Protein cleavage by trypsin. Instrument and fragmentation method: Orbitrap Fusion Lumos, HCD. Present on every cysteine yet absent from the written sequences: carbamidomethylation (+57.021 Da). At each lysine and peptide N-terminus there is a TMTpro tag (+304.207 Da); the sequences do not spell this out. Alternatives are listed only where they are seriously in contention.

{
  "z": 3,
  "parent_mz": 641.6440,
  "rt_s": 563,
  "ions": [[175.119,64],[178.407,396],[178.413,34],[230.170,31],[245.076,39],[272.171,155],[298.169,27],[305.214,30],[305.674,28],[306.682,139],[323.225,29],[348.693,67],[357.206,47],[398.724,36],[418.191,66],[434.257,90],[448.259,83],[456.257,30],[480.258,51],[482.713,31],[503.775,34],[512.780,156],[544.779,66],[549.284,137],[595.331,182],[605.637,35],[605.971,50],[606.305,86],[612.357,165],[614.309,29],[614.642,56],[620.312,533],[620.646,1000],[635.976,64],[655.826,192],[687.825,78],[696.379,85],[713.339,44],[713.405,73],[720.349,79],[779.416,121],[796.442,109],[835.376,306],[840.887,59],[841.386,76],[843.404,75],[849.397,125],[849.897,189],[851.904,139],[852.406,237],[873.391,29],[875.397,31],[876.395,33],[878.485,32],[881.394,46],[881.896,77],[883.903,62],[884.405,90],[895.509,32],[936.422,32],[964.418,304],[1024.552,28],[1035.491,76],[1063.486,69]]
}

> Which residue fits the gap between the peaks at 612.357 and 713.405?
Delta = 101.048; match: threonine (T) (residue mass 101.048).

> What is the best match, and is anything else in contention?
EDGNDEVM[Oxidation]TPSRPR, 0.99

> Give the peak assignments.
175.12,y1
272.17,y2
298.17,y5-NH3++
305.21,cleaved tag
306.68,y5++
348.69,y6-NH3++
357.21,y6++
434.26,b1
448.26,y8-CH4SO++
480.26,y8++
512.78,y9-CH4SO++
544.78,y9++
549.28,b2
595.33,y5-NH3
606.31,b3
612.36,y5
620.31,p-CH4SO+++
620.65,p-CH4SO+++ iso1
635.98,p-NH3+++
655.83,y12-CH4SO++
687.83,y12++
696.38,y6-NH3
713.41,y6
720.35,b4
796.44,y7-CH4SO
835.38,b5
895.51,y8-CH4SO
936.42,a6
964.42,b6
1024.55,y9-CH4SO
1035.49,a7
1063.49,b7